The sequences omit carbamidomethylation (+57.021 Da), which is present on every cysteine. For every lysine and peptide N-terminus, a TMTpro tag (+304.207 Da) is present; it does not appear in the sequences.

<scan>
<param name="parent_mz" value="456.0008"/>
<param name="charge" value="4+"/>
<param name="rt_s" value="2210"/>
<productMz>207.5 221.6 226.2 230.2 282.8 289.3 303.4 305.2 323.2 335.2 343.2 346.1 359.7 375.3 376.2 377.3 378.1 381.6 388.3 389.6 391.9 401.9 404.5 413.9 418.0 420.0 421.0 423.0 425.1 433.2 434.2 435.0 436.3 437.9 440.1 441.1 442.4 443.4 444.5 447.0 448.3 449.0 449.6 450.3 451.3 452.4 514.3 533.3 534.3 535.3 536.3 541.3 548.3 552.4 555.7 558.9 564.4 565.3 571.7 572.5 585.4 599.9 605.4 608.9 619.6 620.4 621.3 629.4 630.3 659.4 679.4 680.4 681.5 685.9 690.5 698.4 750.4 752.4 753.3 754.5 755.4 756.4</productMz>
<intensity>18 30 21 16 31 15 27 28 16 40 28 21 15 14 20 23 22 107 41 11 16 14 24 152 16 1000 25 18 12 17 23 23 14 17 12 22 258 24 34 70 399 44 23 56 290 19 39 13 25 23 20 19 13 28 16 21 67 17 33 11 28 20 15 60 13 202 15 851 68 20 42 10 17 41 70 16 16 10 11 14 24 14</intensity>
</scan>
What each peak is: 381.6 is b7(3+), 420.0 is b8(3+), 442.4 is b1, 443.4 is b1 M+1, 451.3 is y1, 452.4 is y1 M+1, 552.4 is y7(2+), 564.4 is y2, 565.3 is y2 M+1, 608.9 is y8(2+), 620.4 is b8-H2O(2+), 629.4 is b8(2+), 679.4 is y3, 680.4 is y3 M+1
Top candidate: HYLGHN[+0.9840]DDIK, 95%
Modifications: deamidation on N6; Calculated mass: 1819.9714 Da; Intensity explained: 58%; Source protein: Echinoderm microtubule-associated protein-like 2 (EML2, O95834); Protein positions: 100-109; Order not fixed by the main ion series: G4-D7

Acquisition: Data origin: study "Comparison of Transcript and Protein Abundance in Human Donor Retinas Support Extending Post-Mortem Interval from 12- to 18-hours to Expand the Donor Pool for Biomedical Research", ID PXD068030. The sample analysed here came from Homo sapiens. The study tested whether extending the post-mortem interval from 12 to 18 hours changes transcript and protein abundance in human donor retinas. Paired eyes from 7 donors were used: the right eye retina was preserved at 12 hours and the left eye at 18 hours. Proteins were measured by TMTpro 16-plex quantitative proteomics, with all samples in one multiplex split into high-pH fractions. Protein cleavage by trypsin. Precursors were fragmented using CID; instrument: Orbitrap Eclipse. Fragments were measured at unit resolution, so match them within 0.5 m/z.